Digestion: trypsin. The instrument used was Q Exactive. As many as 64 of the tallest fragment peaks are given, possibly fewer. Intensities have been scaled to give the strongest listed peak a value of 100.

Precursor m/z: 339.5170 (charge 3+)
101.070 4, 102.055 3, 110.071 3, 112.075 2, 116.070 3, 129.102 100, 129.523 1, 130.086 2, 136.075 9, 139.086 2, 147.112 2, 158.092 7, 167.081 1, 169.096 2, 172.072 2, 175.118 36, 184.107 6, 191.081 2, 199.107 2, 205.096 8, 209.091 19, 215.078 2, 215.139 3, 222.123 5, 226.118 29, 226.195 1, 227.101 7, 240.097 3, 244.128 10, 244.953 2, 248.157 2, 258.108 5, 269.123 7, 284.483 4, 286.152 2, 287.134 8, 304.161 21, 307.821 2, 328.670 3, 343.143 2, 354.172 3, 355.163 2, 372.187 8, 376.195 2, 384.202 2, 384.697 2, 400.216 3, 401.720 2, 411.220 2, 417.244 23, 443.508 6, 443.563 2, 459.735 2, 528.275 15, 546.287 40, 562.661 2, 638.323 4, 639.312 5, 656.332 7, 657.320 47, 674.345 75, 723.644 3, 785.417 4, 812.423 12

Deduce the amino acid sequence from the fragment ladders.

A neutral mass of 1015.529 Da follows from the precursor at m/z 339.5170 with charge 3+.

y series, C-terminal end first, starting from the mass of water plus a proton (19.018):
y1 175.118: +156.100 = R
y2 304.161: +129.043 = E
y3 417.244: +113.083 = L/I
y4 546.287: +129.043 = E
y5 674.345: +128.058 = Q
Remaining mass between the last y ion and MH+: 342.19 = possibly R + W (order not shown)

Reading, N- to C-terminus: <gap 342.19>QELER (unresolved stretches are given as masses). Read L as L or I.

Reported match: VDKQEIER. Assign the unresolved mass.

VDK accounts for the 342.19 gap (calc. 342.190).
The whole peptide comes to 1015.530 Da, against 1015.529 measured.

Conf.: very high
Matched peaks:
674.345	y(5)
657.320	y(5)-NH3
546.287	y(4)
175.118	y(1)
417.244	y(3)
304.161	y(2)
528.275	y(4)-H2O
244.128	int DK
287.134	y(2)-NH3
372.187	int DKQ
656.332	y(5)-H2O
158.092	y(1)-NH3
258.108	int QE
785.417	y(6)-NH3
101.070	immonium Q
400.216	y(3)-NH3
102.055	immonium E
240.097	int QE-H2O
328.670	y(5)-H2O++
401.720	y(6)++
286.152	y(2)-H2O